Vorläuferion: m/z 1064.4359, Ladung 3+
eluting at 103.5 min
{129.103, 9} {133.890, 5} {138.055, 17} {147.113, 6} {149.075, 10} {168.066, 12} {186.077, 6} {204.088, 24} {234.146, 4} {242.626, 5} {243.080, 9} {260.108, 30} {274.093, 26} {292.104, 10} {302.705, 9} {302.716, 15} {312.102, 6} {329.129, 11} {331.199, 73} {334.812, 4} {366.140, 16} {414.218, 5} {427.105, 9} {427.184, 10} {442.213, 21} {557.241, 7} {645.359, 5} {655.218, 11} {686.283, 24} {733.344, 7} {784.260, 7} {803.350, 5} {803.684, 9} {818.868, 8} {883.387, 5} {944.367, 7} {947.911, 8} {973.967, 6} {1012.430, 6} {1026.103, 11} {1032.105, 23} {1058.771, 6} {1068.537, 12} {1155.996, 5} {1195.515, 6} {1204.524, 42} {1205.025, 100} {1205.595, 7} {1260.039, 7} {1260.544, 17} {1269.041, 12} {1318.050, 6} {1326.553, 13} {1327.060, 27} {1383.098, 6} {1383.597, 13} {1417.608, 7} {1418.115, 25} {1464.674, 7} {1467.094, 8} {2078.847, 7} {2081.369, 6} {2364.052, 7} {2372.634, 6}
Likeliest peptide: MQS[+79.9663]LDEPWTEEEGDGSDHPYYNSIPSK [0.99]
Modifications: phosphorylation on S3
Formula: C134H192N33O54PS
Calculated monoisotopic mass: 3190.2751 Da
Precursor error: +3.4 ppm
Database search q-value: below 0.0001
Protein: SHC-transforming protein 3 (SHC3, Q92529)
Observed mass: 3190.286 Da
Order not shown by the fragments: M1-Q2, W8-T9, G13-D14, G15-D17, P19-Y21, N22-I24
Marked peaks: 147.113 (y1+), 234.146 (y2+), 331.199 (y3+), 645.359 (y6+), 1068.537 (y9+), 1205.595 (y10+), 1464.674 (y13+), 818.868 (y15++), 883.387 (y16++), 947.911 (y17++), 1012.430 (y18++), 1155.996 (y20++), 1204.524 (y21++), 1269.041 (y22++), 1326.553 (y23++), 1383.098 (y24++), 260.108 (b2+), 427.105 (b3+), 655.218 (b5+), 784.260 (b6+), 129.103 (y1-H2O+), 1195.515 (y21-H2O++), 1260.039 (y22-H2O++), 1318.050 (y23-NH3++), 1417.608 (y25-H3PO4++), 243.080 (b2-NH3+), 329.129 (b3-H3PO4+), 442.213 (b4-H3PO4+), 557.241 (b5-H3PO4+), 686.283 (b6-H3PO4+), 1205.025 (y21++ M+1), 1260.544 (y22-H2O++ M+1), 1327.060 (y23++ M+1), 1383.597 (y24++ M+1)

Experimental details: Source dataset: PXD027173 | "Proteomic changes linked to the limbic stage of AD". Source organism: Homo sapiens. Sample details: material: brain tissue, perirhinal cortex; clinical group: Alzheimer's disease (Braak stage III-IV); extract: Fe(III)-IMAC phosphopeptide enrichment. Protease: trypsin. Which instrument and fragmentation? Q Exactive HF and HCD.